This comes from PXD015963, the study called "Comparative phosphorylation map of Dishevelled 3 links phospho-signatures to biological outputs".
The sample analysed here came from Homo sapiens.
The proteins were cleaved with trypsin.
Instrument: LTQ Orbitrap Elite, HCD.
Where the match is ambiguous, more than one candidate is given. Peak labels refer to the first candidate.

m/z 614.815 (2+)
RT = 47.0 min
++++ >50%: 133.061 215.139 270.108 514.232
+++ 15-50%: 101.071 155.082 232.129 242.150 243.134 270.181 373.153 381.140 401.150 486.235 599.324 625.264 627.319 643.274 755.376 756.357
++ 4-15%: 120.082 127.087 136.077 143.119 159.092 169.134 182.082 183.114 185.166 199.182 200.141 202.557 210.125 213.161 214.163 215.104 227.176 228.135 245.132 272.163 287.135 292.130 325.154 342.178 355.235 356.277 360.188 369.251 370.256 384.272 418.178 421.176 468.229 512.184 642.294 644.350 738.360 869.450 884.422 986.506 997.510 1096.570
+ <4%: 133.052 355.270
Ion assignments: y1 +N 133.061, y2 +V 232.129, y3 +Q 360.188, y9 986.506, b2 +IE 243.134, b6 643.274, b7 +L 756.357, b8 +L 869.450, b9 +Q 997.510, b10 +V 1096.570, y2-NH3 215.104, y3-H2O 342.178, b6-H2O 625.264, a2 215.139, internal PGD 270.108, internal LLQ 355.235, internal PGDM 401.150, internal PGDML 514.232, internal PGDMLL 627.319, imm(Q) 101.071
Interpretation: IEPGDMLLQVN (prob. 99%)
Modified residues: none; Formula: C53H89N13O18S; Theoretical neutral mass: 1227.6169 Da; Cleavages seen: 6 of 10; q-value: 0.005